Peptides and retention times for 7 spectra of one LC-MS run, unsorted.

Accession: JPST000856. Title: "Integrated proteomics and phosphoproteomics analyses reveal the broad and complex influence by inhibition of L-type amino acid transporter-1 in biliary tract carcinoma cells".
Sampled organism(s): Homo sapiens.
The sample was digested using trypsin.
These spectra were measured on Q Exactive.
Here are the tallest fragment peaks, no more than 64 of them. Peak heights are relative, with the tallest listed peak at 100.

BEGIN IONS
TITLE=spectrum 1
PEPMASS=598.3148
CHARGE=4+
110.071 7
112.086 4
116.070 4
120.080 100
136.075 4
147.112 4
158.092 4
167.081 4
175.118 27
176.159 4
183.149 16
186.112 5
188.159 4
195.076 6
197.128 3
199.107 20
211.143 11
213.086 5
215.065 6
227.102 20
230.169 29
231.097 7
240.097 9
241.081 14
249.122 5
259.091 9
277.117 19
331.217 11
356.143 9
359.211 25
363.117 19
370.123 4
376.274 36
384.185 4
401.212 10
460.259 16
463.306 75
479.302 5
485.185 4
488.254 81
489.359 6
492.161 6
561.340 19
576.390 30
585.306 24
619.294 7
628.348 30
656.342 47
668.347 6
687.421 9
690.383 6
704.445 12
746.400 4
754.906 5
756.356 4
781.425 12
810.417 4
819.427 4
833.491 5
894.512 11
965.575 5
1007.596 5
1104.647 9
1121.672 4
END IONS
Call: [TMT6plex]-EEPAPEEEEPLLLQRPER, probability 99%
Peak annotations: 112.086 (imm R-NH3), 158.092 (y1-NH3), 175.118 (y1), 230.169 (whole tag), 331.217 (a1), 356.143 (int(PEE)), 359.211 (b1), 384.185 (y3-NH3), 401.212 (y3), 460.259 (a2), 485.185 (int(PEEE)), 488.254 (b2), 561.340 (y9++), 585.306 (b3), 628.348 (a4), 656.342 (b4), 668.347 (y5-NH3), 690.383 (y11++), 754.906 (y12++), 781.425 (y6-NH3), 810.417 (y13-H2O++), 819.427 (y13++), 894.512 (y7-NH3), 1007.596 (y8-NH3), 1104.647 (y9-NH3), 1121.672 (y9)
Eluted at 89.0 min

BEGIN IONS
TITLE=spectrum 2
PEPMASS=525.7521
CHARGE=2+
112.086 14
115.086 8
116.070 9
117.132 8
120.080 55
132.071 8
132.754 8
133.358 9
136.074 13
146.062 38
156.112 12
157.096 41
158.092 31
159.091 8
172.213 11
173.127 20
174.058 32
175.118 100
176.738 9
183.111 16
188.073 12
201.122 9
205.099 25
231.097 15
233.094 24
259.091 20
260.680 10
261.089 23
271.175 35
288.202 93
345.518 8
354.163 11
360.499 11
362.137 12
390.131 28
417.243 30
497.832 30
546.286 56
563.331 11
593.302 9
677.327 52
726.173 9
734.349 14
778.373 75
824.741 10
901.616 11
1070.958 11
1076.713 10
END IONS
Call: [Acetyl]-MVTMEELR, probability 99%
Peak annotations: 112.086 (imm R-NH3), 146.062 (a1), 158.092 (y1-NH3), 173.127 (int(VT-CO)), 174.058 (b1), 175.118 (y1), 183.111 (int(VT-H2O)), 201.122 (int(VT)), 205.099 (int(TM-CO)), 231.097 (int(EE-CO)), 233.094 (int(TM)), 259.091 (int(EE)), 261.089 (int(ME)), 271.175 (y2-NH3), 288.202 (y2), 362.137 (int(TME)), 390.131 (int(MEE)), 417.243 (y3), 546.286 (y4), 677.327 (y5), 778.373 (y6)
Eluted at 101.9 min

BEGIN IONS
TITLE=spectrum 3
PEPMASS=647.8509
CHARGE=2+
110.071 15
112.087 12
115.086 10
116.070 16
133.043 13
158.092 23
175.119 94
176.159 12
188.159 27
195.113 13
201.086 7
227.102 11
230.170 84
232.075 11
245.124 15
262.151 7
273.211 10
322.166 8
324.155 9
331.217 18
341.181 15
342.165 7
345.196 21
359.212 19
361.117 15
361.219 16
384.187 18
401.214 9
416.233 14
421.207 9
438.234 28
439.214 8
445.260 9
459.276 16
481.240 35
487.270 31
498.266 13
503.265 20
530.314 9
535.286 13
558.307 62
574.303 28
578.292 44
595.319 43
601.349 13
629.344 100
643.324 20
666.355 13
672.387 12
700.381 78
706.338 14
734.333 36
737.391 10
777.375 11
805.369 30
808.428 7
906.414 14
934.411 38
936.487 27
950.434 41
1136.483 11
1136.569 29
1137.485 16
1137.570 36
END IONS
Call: [TMT6plex]-EGAAAAPPPER, probability 99%
Peak annotations: 112.087 (imm R-NH3), 158.092 (y1-NH3), 175.119 (y1), 195.113 (int(PP)), 227.102 (int(PE)), 230.170 (whole tag), 324.155 (int(PPE)), 331.217 (a1), 359.212 (b1), 384.187 (y3-NH3), 401.214 (y3), 416.233 (b2), 421.207 (int(PPPE)), 459.276 (a3), 481.240 (y4-NH3), 487.270 (b3), 498.266 (y4), 530.314 (a4), 558.307 (b4), 578.292 (y5-NH3), 595.319 (y5), 601.349 (a5), 629.344 (b5), 666.355 (y6), 672.387 (a6), 700.381 (b6), 737.391 (y7), 808.428 (y8), 936.487 (y10)
Probably mixed in: [TMT6plex]-DGTAC[Carbamidomethyl]AEVSR, charge 2, m/z 647.82; its peaks: 262.151 (y2), 361.219 (y3), 503.265 (b3), 574.303 (b4), 734.333 (b5), 805.369 (b6), 934.411 (b7), 950.434 (y9)
Eluted at 42.7 min

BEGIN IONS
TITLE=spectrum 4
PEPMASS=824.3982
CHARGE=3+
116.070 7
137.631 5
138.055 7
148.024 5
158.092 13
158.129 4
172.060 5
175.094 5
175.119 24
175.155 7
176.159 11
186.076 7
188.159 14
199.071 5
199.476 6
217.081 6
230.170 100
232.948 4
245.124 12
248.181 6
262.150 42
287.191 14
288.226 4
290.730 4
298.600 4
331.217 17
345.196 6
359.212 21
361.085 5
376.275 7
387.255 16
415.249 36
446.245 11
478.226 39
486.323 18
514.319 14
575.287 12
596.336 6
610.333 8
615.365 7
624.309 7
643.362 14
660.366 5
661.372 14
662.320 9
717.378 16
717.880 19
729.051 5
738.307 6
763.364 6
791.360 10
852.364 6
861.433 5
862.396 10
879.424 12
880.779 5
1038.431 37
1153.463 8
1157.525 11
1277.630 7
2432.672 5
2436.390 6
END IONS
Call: [TMT6plex]-ESESEAK[TMT6plex]VDGETASDSESR, probability 99%
Peak annotations: 158.092 (y1-NH3), 175.119 (y1), 230.170 (whole tag), 245.124 (y2-NH3), 262.150 (y2), 331.217 (a1), 359.212 (b1), 446.245 (b2), 478.226 (y4), 575.287 (b3), 610.333 (b7++), 662.320 (b4), 717.378 (b9++), 717.880 (b9++ isotope), 763.364 (a5), 791.360 (b5), 852.364 (y8), 862.396 (b6), 1038.431 (y10), 1153.463 (y11)
Eluted at 58.1 min

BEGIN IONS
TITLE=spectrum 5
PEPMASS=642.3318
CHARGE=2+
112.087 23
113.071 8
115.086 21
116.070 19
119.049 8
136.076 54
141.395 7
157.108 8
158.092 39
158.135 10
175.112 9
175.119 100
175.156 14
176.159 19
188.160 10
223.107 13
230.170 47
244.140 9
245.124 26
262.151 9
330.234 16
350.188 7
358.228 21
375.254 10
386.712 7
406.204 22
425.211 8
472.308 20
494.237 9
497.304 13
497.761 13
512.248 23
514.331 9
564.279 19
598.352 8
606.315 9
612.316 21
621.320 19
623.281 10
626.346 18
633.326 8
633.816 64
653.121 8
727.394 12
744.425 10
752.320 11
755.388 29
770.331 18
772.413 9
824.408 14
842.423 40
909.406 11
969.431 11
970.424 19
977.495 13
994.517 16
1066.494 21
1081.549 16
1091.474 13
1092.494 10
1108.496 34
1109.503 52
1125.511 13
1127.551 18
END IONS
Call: [TMT6plex]-QREESYSR, probability 99%
Peak annotations: 112.087 (imm R-NH3), 136.076 (imm Y), 157.108 (y1-H2O), 158.092 (y1-NH3), 175.119 (y1), 230.170 (whole tag), 244.140 (y2-H2O), 245.124 (y2-NH3), 262.151 (y2), 330.234 (a1), 358.228 (b1), 386.712 (b4++), 425.211 (y3), 494.237 (y4-H2O), 497.304 (b2-NH3), 512.248 (y4), 514.331 (b2), 623.281 (y5-H2O), 626.346 (b3-NH3), 633.326 (precursor-H2O++), 633.816 (precursor-NH3++), 744.425 (a4), 752.320 (y6-H2O), 755.388 (b4-NH3), 770.331 (y6), 772.413 (b4), 842.423 (b5-NH3), 909.406 (y7-NH3)
Eluted at 30.3 min

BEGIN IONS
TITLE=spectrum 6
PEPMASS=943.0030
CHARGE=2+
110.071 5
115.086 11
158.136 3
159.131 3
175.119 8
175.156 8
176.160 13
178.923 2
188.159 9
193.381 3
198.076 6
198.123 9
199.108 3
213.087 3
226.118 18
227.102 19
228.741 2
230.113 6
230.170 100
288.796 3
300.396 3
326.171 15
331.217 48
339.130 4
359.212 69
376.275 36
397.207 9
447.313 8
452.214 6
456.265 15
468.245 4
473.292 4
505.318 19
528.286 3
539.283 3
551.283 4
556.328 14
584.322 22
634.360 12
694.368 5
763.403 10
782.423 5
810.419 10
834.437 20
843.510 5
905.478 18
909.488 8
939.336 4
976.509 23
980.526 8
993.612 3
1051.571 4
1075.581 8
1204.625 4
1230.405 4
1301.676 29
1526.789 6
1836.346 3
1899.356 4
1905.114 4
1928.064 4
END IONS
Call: [TMT6plex]-EPQPEVAAAEEEK[TMT6plex], probability 99%
Peak annotations: 198.123 (int(PQ-CO)), 199.108 (int(PE-CO)), 226.118 (int(PQ)), 227.102 (int(PE)), 230.170 (whole tag), 326.171 (int(PEV)), 331.217 (a1), 359.212 (b1), 376.275 (y1), 397.207 (int(PEVA)), 452.214 (int(PQPE)), 456.265 (b2), 468.245 (int(PEVAA)), 505.318 (y2), 539.283 (int(PEVAAA)), 551.283 (int(PQPEV)), 556.328 (a3), 584.322 (b3), 634.360 (y3), 763.403 (y4), 782.423 (a5), 810.419 (b5), 834.437 (y5), 905.478 (y6), 909.488 (b6), 976.509 (y7), 980.526 (b7), 1075.581 (y8), 1204.625 (y9), 1301.676 (y10), 1526.789 (y12)
Eluted at 75.1 min

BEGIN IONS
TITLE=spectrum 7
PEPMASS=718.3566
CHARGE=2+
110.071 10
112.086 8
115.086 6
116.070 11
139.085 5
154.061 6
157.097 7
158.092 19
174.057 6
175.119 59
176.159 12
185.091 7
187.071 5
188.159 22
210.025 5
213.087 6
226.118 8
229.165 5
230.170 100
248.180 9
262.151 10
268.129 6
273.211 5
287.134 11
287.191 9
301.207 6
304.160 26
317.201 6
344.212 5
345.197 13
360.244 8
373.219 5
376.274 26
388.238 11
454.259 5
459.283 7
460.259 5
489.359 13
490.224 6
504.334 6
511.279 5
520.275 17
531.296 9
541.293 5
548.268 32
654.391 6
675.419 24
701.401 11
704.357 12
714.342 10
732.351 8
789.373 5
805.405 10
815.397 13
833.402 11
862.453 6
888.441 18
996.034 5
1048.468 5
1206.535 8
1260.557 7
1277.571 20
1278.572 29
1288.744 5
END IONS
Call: [TMT6plex]-GTC[Carbamidomethyl]PSTLGEER, probability 99%
Peak annotations: 112.086 (imm R-NH3), 158.092 (y1-NH3), 175.119 (y1), 230.170 (whole tag), 287.134 (y2-NH3), 287.191 (b1), 304.160 (y2), 360.244 (a2), 388.238 (b2), 490.224 (y4), 520.275 (a3), 548.268 (b3), 704.357 (y6), 714.342 (b5-H2O), 732.351 (b5), 805.405 (a6), 815.397 (b6-H2O), 833.402 (b6), 888.441 (y8), 1048.468 (y9)
Eluted at 51.5 min